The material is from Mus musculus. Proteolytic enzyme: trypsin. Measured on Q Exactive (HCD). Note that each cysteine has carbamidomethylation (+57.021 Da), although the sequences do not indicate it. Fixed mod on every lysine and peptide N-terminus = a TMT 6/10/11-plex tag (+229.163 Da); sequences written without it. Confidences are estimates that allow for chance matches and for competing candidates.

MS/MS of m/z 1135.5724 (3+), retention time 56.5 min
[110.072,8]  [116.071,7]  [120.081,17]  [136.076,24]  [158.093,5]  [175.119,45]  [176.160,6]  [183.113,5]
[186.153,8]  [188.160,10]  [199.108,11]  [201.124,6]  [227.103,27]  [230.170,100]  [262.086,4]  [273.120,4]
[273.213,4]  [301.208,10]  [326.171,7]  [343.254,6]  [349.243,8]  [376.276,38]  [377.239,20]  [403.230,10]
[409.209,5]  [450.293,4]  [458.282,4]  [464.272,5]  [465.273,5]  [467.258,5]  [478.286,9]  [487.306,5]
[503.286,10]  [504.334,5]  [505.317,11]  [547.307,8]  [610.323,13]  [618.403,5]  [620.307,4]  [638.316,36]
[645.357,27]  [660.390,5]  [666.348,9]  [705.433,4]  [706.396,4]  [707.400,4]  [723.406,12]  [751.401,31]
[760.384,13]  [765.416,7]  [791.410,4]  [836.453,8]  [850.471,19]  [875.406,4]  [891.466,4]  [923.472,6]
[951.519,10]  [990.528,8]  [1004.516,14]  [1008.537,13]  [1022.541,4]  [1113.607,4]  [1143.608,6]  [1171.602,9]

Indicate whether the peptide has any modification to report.
Negative.

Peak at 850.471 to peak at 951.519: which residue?
The peaks are 101.048 apart, matching threonine (T) with residue mass 101.048.

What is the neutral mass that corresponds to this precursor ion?
3403.695 Da [(m/z − 1.00728) × 3].

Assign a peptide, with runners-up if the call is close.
{"FTCIVTGYPEPEVTWYKDDIELDR": 0.99}

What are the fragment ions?
y(1) at 175.119, y(3) at 403.230, y(5) at 645.357, y(6) at 760.384, y(7) at 875.406, y(10)++ at 791.410, y(12)++ at 891.466, y(14)++ at 1004.516, b(1) at 377.239, b(2) at 478.286, b(3) at 638.316, b(4) at 751.401, b(5) at 850.471, b(6) at 951.519, b(7) at 1008.537, b(8) at 1171.602, y(1)-NH3 at 158.093, y(2)-NH3 at 273.120, b(3)-H2O at 620.307, b(7)-H2O at 990.528, a(1) at 349.243, a(2) at 450.293, a(3) at 610.323, a(4) at 723.406, a(8) at 1143.608, int VT-H2O at 183.113, int PE-CO at 199.108, int VT at 201.124, int PE at 227.103, int TC at 262.086, int PEV at 326.171, imm F at 120.081, imm Y at 136.076, whole tag at 230.170

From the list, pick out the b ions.
b1, b2, b3, b4, b5, b6, b7 and b8.

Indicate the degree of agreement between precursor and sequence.
The theoretical value, m/z 1135.5757, yields a relative error of -2.9 ppm.

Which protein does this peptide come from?
Alpha-protein kinase 3 (Alpk3, Q924C5), residues 96 to 119.

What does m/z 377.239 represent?
m/z 377.239 corresponds to b(1), i.e. the first residue (F), charge 1+.